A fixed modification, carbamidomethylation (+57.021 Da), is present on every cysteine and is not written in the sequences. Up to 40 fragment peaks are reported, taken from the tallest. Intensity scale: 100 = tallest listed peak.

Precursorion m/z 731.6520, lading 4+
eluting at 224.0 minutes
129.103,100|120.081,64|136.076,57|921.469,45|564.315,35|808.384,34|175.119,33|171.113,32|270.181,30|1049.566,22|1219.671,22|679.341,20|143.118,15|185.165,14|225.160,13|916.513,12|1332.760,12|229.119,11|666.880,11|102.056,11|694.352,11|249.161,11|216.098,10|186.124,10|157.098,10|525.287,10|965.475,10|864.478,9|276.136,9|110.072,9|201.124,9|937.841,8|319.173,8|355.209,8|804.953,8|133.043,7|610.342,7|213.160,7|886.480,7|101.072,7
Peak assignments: 102.056 immonium E; 120.081 immonium F; 129.103 GV-CO internal; 136.076 immonium Y; 143.118 a2; 157.098 GV internal; 171.113 b2; 175.119 y1; 185.165 VL-CO internal; 186.124 GK internal; 201.124 LD-CO internal; 213.160 VL internal; 229.119 LD internal; 270.181 b3; 276.136 KM[+15.9949] internal; 525.287 y8++; 564.315 y4; 610.342 y10++; 666.880 y11++; 679.341 y5; 804.953 y13++; 808.384 y6; 921.469 y7; 1049.566 y8; 1219.671 y10; 1332.760 y11
Peptide: IGVLDEGKM[+15.9949]KLDYILGLKIEDFLER - 0.90
Mods: oxidation on M9 | Chemical formula: C133H219N31O40S | Theoretical neutral mass: 2922.5776 Da | Precursor mass error: +0.4 ppm | Cleavages seen: 11 of 24 | From protein: Small ribosomal subunit protein uS4 (RPS9, P46781) | Measured neutral mass: 2922.579 Da

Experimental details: The analysed material came from Homo sapiens. The sample: material: peripheral blood mononuclear cells; treatment: inflammatory stimulation; extract: nuclear proteins; method: Q Exactive LC-MS/MS. The protease used was trypsin. Fragment ions were generated by HCD.